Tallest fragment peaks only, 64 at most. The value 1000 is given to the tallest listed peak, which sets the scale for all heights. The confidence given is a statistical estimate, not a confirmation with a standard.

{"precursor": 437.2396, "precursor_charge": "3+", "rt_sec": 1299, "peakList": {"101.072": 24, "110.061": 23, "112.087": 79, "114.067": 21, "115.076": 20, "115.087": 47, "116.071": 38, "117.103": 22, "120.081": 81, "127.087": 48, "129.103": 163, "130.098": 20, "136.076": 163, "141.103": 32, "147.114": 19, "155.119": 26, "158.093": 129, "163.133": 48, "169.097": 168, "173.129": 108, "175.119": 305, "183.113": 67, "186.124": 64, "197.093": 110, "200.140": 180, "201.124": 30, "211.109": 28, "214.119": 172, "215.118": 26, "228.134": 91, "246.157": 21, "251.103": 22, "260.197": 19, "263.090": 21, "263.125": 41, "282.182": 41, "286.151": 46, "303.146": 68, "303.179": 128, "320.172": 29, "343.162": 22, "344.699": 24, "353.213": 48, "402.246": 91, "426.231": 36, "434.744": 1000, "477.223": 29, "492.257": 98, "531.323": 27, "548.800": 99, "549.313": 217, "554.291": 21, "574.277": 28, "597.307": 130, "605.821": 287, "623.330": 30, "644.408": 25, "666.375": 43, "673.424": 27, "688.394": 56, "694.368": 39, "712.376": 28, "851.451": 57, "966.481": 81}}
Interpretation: VNLDYRFVGAR (confident)
Modified residues: none | Elemental formula: C59H92N18O16 | Theoretical neutral mass: 1308.6939 Da | Backbone bonds with an ion: 10 of 10 | Precursor neutral mass: 1308.697 Da | Order not fixed by the main ion series: none
Labelled peaks: 112.087 is immonium R-NH3, 120.081 is immonium F, 136.076 is immonium Y, 158.093 is y1-NH3, 175.119 is y1, 186.124 is a2, 197.093 is b2-NH3, 200.140 is int NL-CO, 214.119 is b2, 228.134 is int NL, 246.157 is y2, 286.151 is y3-NH3, 303.179 is y3, 320.172 is int YR, 343.162 is int NLD, 344.699 is y6-NH3(2+), 353.213 is y6(2+), 402.246 is y4, 426.231 is y7-NH3(2+), 434.744 is y7(2+), 492.257 is y8(2+), 548.800 is y9(2+), 549.313 is y5, 597.307 is y10-NH3(2+), 605.821 is y10(2+), 688.394 is y6-NH3, 851.451 is y7-NH3, 966.481 is y8-NH3

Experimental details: The sample material stems from Nitrospira moscoviensis. Deep discovery proteomics of the nitrite-oxidizing bacterium Nitrospira moscoviensis grown on nitrite in a membrane bioreactor, to confirm expression of a genome-scale metabolic model. A soluble/whole-cell protein digest was split into 8 high pH reversed-phase fractions, and a membrane protein fraction was digested with five protease schemes; each was injected in duplicate. The sample: strain: M-1; genome: NZ_CP011801.1; material: cells; medium: NOB mineral salts medium with nitrite; setting: membrane bioreactor, steady state; extract: membrane protein fraction (DDM solubilised). Digestion: trypsin. The peptides were measured on Q Exactive.